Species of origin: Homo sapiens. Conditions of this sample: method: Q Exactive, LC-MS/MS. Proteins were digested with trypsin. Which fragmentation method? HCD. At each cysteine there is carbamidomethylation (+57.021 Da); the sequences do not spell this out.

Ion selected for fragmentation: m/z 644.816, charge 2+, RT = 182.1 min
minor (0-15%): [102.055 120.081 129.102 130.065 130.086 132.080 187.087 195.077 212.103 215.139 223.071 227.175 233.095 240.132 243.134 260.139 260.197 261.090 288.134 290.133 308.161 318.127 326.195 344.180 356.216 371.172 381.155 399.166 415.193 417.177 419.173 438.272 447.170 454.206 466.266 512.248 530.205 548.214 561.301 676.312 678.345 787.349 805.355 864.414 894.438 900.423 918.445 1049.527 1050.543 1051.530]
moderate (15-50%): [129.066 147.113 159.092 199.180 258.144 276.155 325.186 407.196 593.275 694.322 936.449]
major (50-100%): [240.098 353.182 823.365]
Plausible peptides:
  [Gln->pyro-Glu]-QQLLETWMEK (very high)
Modified residues: cyclisation to pyroglutamate on the N-terminus | Elemental formula: C58H89N13O18S | Intensity explained: 88% | Protein match: Anoctamin-1 (ANO1, Q5XXA6) | Position in protein: 942-951 | Observed mass: 1287.617 Da | Stretches of unproven order: Q1-Q2
Marked peaks: immonium E 102.055; y1-18 129.102; y1-17 130.086; y1 147.113; immonium W 159.092; int LL-28 199.180; a2 212.103; int LE-28 215.139; b2-17 223.071; int LL 227.175; int ME-28 233.095; b2 240.098; int LE 243.134; y2-18 258.144; int TW-28 260.139; int ME 261.090; y2 276.155; int TW 288.134; int WM-28 290.133; int WM 318.127; a3 325.186; int LET 344.180; b3 353.182; int LLE 356.216; int ETW-18 399.166; y3 407.196; int ETW 417.177; int TWM 419.173; a4 438.272; int WME 447.170; b4 466.266; int ETWM 548.214; y4 593.275; y5-18 676.312; b6-18 678.345; y5 694.322; y6-18 805.355; y6 823.365; y7-18 918.445; y7 936.449; y8 1049.527